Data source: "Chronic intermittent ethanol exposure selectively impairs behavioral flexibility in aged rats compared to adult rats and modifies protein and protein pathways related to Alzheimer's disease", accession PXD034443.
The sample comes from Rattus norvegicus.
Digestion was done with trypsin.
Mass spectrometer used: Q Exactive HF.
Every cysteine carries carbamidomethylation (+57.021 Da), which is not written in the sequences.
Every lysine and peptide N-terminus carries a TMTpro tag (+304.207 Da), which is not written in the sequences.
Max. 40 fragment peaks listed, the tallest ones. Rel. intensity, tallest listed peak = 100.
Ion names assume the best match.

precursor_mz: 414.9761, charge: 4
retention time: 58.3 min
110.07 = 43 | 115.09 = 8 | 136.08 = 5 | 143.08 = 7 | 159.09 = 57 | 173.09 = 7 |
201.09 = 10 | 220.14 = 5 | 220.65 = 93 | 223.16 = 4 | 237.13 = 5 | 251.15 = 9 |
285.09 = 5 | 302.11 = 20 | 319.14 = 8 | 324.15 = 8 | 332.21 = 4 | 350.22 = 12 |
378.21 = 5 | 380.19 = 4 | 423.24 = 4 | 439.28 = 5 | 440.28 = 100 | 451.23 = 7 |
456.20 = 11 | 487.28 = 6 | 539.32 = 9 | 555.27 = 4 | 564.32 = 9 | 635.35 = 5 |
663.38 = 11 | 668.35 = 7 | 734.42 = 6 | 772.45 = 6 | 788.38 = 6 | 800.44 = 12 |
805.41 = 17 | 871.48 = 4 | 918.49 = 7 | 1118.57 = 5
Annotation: 319.14 y2 +WN, 456.20 y3 +H, 555.27 y4 +V, 668.35 y5 +L, 805.41 y6 +H, 918.49 y7 +L, 1118.57 y9 +AE, 539.32 b2 +YA, 302.11 y2-NH3, 788.38 y6-NH3, 440.28 a1, 115.09 internal-AA-CO, 143.08 internal-AA, 173.09 internal-AE-CO, 201.09 internal-AE, 223.16 internal-LH-CO, 237.13 internal-VH, 251.15 internal-LH, 324.15 internal-HW, 350.22 internal-HLV, 380.19 internal-ELH, 451.23 internal-AELH, 487.28 internal-HLVH, 110.07 imm H, 136.08 imm Y, 159.09 imm W
Shortlist:
  YAAELHLVHWN: 0.99
Mods: only the fixed ones
Precursor mass error: +0.5 ppm
Backbone bonds with an ion: 7 of 10
Observed mass: 1655.875 Da